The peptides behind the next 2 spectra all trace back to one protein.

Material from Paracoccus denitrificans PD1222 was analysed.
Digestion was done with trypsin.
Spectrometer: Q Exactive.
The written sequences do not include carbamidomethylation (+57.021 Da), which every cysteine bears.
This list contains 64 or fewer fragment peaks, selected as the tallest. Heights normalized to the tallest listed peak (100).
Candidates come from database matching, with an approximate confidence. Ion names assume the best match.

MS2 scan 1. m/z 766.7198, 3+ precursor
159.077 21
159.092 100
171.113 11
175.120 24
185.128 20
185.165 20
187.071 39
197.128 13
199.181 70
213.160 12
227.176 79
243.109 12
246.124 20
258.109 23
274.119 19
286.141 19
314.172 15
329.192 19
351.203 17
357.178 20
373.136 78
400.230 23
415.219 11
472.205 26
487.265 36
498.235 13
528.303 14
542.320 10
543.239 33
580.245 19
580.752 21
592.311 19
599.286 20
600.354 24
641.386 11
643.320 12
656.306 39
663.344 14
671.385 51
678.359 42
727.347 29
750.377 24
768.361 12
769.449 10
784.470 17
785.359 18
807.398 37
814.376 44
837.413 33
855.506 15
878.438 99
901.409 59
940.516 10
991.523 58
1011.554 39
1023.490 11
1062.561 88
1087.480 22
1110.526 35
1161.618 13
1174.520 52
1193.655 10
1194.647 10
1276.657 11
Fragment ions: 351.203 [y3 +GFK] | 498.235 [y4 +M[Oxidation]] | 599.286 [y5 +T] | 656.306 [y6 +G] | 727.347 [y7 +A] | 814.376 [y8 +S] | 901.409 [y9 +S] | 1087.480 [y10 +W] | 1174.520 [y11 +S] | 227.176 [b2 +IL] | 542.320 [b5 +ISD] | 641.386 [b6 +V] | 769.449 [b7 +Q] | 940.516 [b9 +GN] | 1011.554 [b10 +A] | 592.311 [y6-CH4SO] | 663.344 [y7-CH4SO] | 750.377 [y8-CH4SO] | 837.413 [y9-CH4SO] | 1023.490 [y10-CH4SO] | 1110.526 [y11-CH4SO] | 1193.655 [b12-H2O] | 1194.647 [b12-NH3] | 199.181 [a2] | 243.109 [int(GNA)] | 415.219 [int(ISDV)] | 159.092 [imm(W)]
Candidates:
1. ILISDVQGNAISWSSAGTM[Oxidation]GFK, 99%
Likely interfering peptide: DAADVAIAEGFAVER [z=2] - 175.120 [y1] | 187.071 [b2] | 258.109 [b3] | 373.136 [b4] | 472.205 [b5] | 543.239 [b6] | 678.359 [y6] | 807.398 [y7] | 878.438 [y8] | 991.523 [y9] | 1062.561 [y10] | 1276.657 [y12]

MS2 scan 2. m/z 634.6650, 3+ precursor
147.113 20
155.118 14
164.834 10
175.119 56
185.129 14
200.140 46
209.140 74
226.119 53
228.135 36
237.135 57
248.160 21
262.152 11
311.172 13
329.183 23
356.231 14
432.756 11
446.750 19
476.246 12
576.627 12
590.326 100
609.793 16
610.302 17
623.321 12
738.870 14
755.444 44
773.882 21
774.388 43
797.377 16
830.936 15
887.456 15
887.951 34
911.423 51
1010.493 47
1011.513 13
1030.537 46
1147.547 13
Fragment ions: 147.113 [y1 +K] | 248.160 [y2 +T] | 476.246 [y4 +NN] | 623.321 [y5 +F] | 797.377 [y7 +SS] | 911.423 [y8 +N] | 1010.493 [y9 +V] | 1147.547 [y10 +H] | 609.793 [y11 2+ +A] | 773.882 [y15 2+] | 887.456 [y17 2+ +NI] | 356.231 [b3 +KNI] | 755.444 [b8] | 446.750 [b9 2+ +H] | 226.119 [b2-NH3] | 228.135 [int(GVA)] | 329.183 [int(ATGV)]
Candidates:
1. KNIATGVAHVNSSFNNTK, 99%

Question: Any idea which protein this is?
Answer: Small ribosomal subunit protein uS11 (rpsK, A1B051).

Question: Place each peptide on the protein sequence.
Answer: KNIATGVAHVNSSFNNTK (14-31), ILISDVQGNAISWSSAGTMGFK (32-53).

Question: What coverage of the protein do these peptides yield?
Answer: The coverage comes to 40 of 129 residues, or 31%.